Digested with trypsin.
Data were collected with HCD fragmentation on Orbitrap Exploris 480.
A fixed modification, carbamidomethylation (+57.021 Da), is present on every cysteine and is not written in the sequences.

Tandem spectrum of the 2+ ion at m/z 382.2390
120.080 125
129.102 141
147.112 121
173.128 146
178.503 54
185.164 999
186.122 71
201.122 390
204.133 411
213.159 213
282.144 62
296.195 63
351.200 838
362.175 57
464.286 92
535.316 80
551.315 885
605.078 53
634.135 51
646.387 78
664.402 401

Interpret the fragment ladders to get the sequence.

A neutral mass of 762.463 Da follows from the precursor at m/z 382.2390 with charge 2+.

The y-ion series, read from the C-terminus, with a start of 19.018 (water plus a proton):
y1 147.112: +128.094 = K
y2 204.133: +57.021 = G
y3 351.200: +147.067 = F
y4 464.286: +113.086 = L/I
y5 551.315: +87.029 = S
y6 664.402: +113.087 = L/I
From the last y ion up to MH+: 99.07 = V

VLSIFGK matches; calculated mass 762.464 Da. Note that the steps do not separate L from I.

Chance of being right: 99%
Fragment assignments: 147.11 (y1+), 204.13 (y2+), 351.20 (y3+), 464.29 (y4+), 551.32 (y5+), 664.40 (y6+), 213.16 (b2+), 129.10 (y1-H2O+), 186.12 (y2-H2O+), 646.39 (y6-H2O+), 185.16 (a2+), 173.13 (int. LS-CO), 201.12 (int. LS), 120.08 (immonium F)